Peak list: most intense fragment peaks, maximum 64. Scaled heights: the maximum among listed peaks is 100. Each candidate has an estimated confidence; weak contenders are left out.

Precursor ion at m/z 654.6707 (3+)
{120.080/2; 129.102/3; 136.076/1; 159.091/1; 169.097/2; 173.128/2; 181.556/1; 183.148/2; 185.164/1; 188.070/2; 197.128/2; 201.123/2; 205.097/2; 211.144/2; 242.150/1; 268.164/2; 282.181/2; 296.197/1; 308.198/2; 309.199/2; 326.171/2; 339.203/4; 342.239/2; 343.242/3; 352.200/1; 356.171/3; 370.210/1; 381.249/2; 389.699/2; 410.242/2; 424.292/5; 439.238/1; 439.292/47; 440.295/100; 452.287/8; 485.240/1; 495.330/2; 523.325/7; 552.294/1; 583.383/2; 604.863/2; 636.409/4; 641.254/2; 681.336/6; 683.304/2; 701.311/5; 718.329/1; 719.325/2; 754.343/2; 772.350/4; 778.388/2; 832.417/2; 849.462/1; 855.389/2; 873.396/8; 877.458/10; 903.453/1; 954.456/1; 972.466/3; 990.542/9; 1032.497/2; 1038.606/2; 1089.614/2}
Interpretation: AFHPVEPVLVTASEDHTL - very strong
Chemical formula: C89H136N22O28
Monoisotopic mass: 1960.9894 Da
Matched intensity: 23%
Bonds covered: 11 of 17
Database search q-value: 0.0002
Protein match: Striatin-3 (STRN3, Q13033)
Residues: 487-504
Organism: Homo sapiens
Measured neutral mass: 1960.990 Da
Marked peaks: immonium F 120.080 | PVE internal 326.171 | y3-H2O 352.200 | b3 356.171 | y3 370.210 | b7^2 389.699 | y4 485.240 | b5 552.294 | b6 681.336 | y6-H2O 683.304 | y6 701.311 | y7-H2O 754.343 | y7 772.350 | b7 778.388 | a8 849.462 | y8-H2O 855.389 | y8 873.396 | b8 877.458 | y9-H2O 954.456 | y9 972.466 | b9 990.542 | b10 1089.614

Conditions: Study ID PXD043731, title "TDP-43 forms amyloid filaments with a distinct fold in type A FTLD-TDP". This sample is of Homo sapiens origin. The protease here was chymotrypsin. Fragment spectra were generated by HCD and measured on Orbitrap Eclipse.